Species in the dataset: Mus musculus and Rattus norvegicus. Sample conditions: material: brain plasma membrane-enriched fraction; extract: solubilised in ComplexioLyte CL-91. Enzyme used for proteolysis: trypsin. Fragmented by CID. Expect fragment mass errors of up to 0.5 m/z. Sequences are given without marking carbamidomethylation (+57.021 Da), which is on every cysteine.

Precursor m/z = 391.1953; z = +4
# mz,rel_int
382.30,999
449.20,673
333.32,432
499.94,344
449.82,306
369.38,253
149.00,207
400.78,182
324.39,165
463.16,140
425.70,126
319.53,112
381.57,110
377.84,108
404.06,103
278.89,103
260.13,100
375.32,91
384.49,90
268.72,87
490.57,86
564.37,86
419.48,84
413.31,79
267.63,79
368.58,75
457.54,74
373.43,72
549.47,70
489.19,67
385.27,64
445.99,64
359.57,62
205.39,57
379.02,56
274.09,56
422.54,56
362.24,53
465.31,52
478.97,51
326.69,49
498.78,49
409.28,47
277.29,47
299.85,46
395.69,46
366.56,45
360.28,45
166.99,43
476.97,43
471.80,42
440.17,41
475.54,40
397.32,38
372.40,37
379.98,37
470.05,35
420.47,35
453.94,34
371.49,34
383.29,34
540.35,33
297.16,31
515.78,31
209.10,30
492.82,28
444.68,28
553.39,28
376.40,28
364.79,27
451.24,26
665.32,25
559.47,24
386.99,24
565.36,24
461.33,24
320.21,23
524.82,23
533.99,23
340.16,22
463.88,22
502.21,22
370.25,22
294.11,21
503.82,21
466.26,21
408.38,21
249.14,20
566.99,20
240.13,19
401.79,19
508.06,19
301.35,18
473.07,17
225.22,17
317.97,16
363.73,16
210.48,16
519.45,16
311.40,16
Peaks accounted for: {"y7(2+)": 369.38, "y8(2+)": 449.20, "y9(2+)": 499.94, "b2": 209.10, "b5": 465.31, "b6": 564.37, "b7": 665.32, "b7(2+)": 333.32, "b7-H2O(2+)": 324.39, "b5+i": 466.26, "b6+i": 565.36}
ID: AHAGQVTCVAASPHR
ID confidence: very high
PTMs: only the fixed ones | Formula: C64H104N24O20S | Theoretical neutral mass: 1560.7579 Da | Mass error: -3.7 ppm | Cleavages seen: 5 of 14 | From protein: Methylosome protein WDR77 (Wdr77, Q4QR85) | Species: Rattus norvegicus | Residues the ladder does not order: A1-H2, A3-Q5, V9-R15